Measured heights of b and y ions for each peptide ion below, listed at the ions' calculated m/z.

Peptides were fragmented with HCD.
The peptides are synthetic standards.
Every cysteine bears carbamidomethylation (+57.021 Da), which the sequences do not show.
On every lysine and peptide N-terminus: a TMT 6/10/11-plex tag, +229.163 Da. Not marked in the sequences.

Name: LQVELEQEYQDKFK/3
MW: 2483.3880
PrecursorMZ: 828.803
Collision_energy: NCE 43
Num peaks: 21
343.254 979 b1
376.276 569 y1
440.805 410 y3²⁺
471.313 999 b2
498.318 30 y4²⁺
523.344 310 y2
562.347 50 y5²⁺
570.381 390 b3
643.879 80 y6²⁺
699.424 739 b4
772.430 30 y8²⁺
812.508 240 b5
836.951 30 y9²⁺
880.602 170 y3
893.493 30 y10²⁺
941.551 210 b6
995.629 70 y4
1069.609 80 b7
1123.688 40 y5
1198.652 50 b8
1415.793 40 y7

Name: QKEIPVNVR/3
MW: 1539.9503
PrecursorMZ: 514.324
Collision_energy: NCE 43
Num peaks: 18
175.119 639 y1
274.187 80 y2
292.679 20 y5²⁺
358.247 190 b2²⁺
388.230 50 y3
422.768 999 b3²⁺
479.310 589 b4²⁺
487.299 60 y4
527.837 90 b5²⁺
577.371 120 b6²⁺
584.352 260 y5
592.372 60 y8²⁺
634.392 90 b7²⁺
683.927 40 b8²⁺
697.436 90 y6
826.478 40 y7
844.529 30 b3
957.613 20 b4

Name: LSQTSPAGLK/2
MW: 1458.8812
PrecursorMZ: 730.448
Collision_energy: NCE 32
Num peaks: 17
343.254 619 b1
376.276 579 y1
430.286 270 b2
489.360 90 y2
546.381 310 y3
558.345 380 b3
617.418 90 y4
659.393 400 b4
714.471 999 y5
746.425 549 b5
801.503 460 y6
902.551 330 y7
914.514 150 b7
971.536 180 b8
1030.609 160 y8
1084.620 200 b9
1117.641 659 y9